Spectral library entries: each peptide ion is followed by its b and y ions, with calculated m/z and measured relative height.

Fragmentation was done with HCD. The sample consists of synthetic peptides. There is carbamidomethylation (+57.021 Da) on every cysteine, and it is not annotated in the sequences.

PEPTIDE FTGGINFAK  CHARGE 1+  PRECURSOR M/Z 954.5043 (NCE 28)
* 808.399;41 <b8>
* 807.436;17 <y8>
* 737.362;41 <b7>
* 706.388;54 <y7>
* 649.367;14 <y6>
* 592.345;13 <y5>
* 590.293;24 <b6>
* 479.261;100 <y4>
* 476.250;9 <b5>
* 365.218;26 <y3>
* 363.166;17 <b4>
* 218.150;10 <y2>

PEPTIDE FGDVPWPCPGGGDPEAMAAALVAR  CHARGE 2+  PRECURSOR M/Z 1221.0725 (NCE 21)
* 1925.900;1 <y19>
* 1912.799;1 <b19>
* 1770.725;1 <b17>
* 1739.820;28 <y18>
* 1642.768;2 <y17>
* 1568.647;1 <b15>
* 1482.737;12 <y16>
* 1342.552;8 <b13>
* 1328.663;1 <y14>
* 1271.641;2 <y13>
* 1214.620;2 <y12>
* 1119.028;1 <y22(2+)>
* 1113.482;1 <b10>
* 1099.593;16 <y11>
* 1061.514;5 <y21(2+)>
* 1011.980;100 <y20(2+)>
* 963.453;1 <y19(2+)>
* 959.408;11 <b8>
* 873.497;2 <y9>
* 870.414;23 <y18(2+)>
* 802.460;1 <y8>
* 799.377;1 <b7>
* 741.872;2 <y16(2+)>
* 702.325;34 <b6>
* 671.420;2 <y7>
* 600.383;2 <y6>
* 529.346;3 <y5>
* 516.245;2 <b5>
* 458.309;2 <y4>
* 419.193;4 <b4>
* 345.224;4 <y3>
* 320.124;3 <b3>
* 246.156;3 <y2>
* 175.119;3 <y1>

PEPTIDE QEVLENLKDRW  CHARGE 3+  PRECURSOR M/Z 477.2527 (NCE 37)
* 1073.574;8 <y8>
* 960.490;42 <y7>
* 831.447;51 <y6>
* 717.404;41 <y5>
* 651.346;2 <y10(2+)>
* 613.330;2 <b10(2+)>
* 604.320;100 <y4>
* 586.825;7 <y9(2+)>
* 537.291;47 <y8(2+)>
* 480.749;28 <y7(2+)>
* 476.225;62 <y3>
* 470.261;1 <b4>
* 416.227;24 <y6(2+)>
* 361.198;42 <y2>
* 359.206;8 <y5(2+)>
* 357.177;16 <b3>
* 302.664;6 <y4(2+)>
* 258.108;5 <b2>
* 205.097;12 <y1>

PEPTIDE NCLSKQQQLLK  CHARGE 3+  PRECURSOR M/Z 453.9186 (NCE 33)
* 972.584;11 <y8>
* 757.457;30 <y6>
* 629.398;15 <y5>
* 623.353;12 <y10(2+)>
* 501.340;11 <y4>
* 486.795;50 <y8(2+)>
* 443.279;18 <y7(2+)>
* 388.165;5 <b3>
* 373.281;16 <y3>
* 275.081;19 <b2>
* 260.197;26 <y2>
* 187.144;12 <y3(2+)>
* 147.113;100 <y1>

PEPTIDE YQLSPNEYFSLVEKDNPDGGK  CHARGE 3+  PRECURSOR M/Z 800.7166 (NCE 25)
* 1568.759;1 <y14>
* 1405.696;3 <y13>
* 1258.627;5 <y12>
* 1171.595;2 <y11>
* 1119.040;2 <y20(2+)>
* 1058.511;5 <y10>
* 1055.010;100 <y19(2+)>
* 998.468;76 <y18(2+)>
* 959.443;7 <y9>
* 954.952;84 <y17(2+)>
* 907.436;2 <b15(2+)>
* 849.404;3 <y15(2+)>
* 830.400;5 <y8>
* 784.883;5 <y14(2+)>
* 703.352;3 <y13(2+)>
* 703.341;3 <b6>
* 702.305;3 <y7>
* 629.817;1 <y12(2+)>
* 587.278;7 <y6>
* 586.301;1 <y11(2+)>
* 529.759;1 <y10(2+)>
* 492.245;9 <b4>
* 473.235;6 <y5>
* 405.213;21 <b3>
* 292.129;99 <b2>
* 261.156;10 <y3>
* 204.134;1 <y2>
* 147.113;6 <y1>

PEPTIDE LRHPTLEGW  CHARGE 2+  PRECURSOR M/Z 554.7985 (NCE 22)
* 904.500;52 <b8>
* 847.478;75 <b7>
* 839.405;29 <y7>
* 718.436;53 <b6>
* 702.346;55 <y6>
* 605.352;21 <b5>
* 504.304;3 <b4>
* 504.245;14 <y4>
* 498.257;6 <y8(2+)>
* 452.754;77 <b8(2+)>
* 424.243;100 <b7(2+)>
* 407.251;59 <b3>
* 391.161;24 <y3>
* 359.722;9 <b6(2+)>
* 303.180;4 <b5(2+)>
* 270.192;34 <b2>
* 262.119;73 <y2>
* 205.097;52 <y1>

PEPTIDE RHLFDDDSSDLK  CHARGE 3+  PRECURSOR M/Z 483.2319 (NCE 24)
* 1188.492;7 <b10>
* 1154.521;2 <y10>
* 1041.437;23 <y9>
* 986.433;2 <b8>
* 899.401;9 <b7>
* 894.369;88 <y8>
* 784.374;9 <b6>
* 779.342;45 <y7>
* 669.347;18 <b5>
* 664.315;39 <y6>
* 646.294;2 <y11(2+)>
* 594.749;88 <b10(2+)>
* 577.764;3 <y10(2+)>
* 554.320;24 <b4>
* 549.288;48 <y5>
* 537.236;4 <b9(2+)>
* 521.222;12 <y9(2+)>
* 493.720;21 <b8(2+)>
* 462.256;19 <y4>
* 450.204;61 <b7(2+)>
* 447.688;2 <y8(2+)>
* 407.251;100 <b3>
* 392.690;49 <b6(2+)>
* 390.175;2 <y7(2+)>
* 375.224;3 <y3>
* 335.177;69 <b5(2+)>
* 332.661;2 <y6(2+)>
* 294.167;57 <b2>
* 277.664;28 <b4(2+)>
* 275.148;4 <y5(2+)>
* 260.197;88 <y2>
* 204.129;18 <b3(2+)>
* 147.587;4 <b2(2+)>
* 147.113;23 <y1>